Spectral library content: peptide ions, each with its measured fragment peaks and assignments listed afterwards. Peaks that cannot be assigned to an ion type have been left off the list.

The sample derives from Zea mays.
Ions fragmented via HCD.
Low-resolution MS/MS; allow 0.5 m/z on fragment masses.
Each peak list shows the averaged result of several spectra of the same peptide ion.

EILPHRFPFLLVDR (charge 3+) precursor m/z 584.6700
175.2 13 y1
215.2 26 a2
225.2 3 b2-H2O
243.2 12 b2
389.3 5 y3
438.3 2 b7-H2O^2+
466.4 15 y11^3+
502.4 10 y4
503.3 2 y4 iso1
560.5 2 b9-H2O^2+
578.8 5 precursor-H2O^3+
582.0 7 y9^2+
615.5 8 y5
650.6 17 y10^2+
699.1 100 y11^2+
755.7 25 y12^2+
762.5 4 y6
859.6 6 y7
860.6 2 y7 iso1
1006.6 4 y8
Confidence in the match: almost certain

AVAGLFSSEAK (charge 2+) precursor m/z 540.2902
143.1 100 a2
201.2 3 y2-NH3
218.2 11 y2
299.2 6 b4
329.2 6 y3-H2O
412.3 3 b5
434.3 12 y4
504.3 3 y5-NH3
521.3 23 y5
651.4 3 y6-NH3
781.5 12 y7
838.5 39 y8
839.5 10 y8 iso1
844.6 3 b9-H2O
909.5 87 y9
910.6 23 y9 iso1
Confidence in the match: almost certain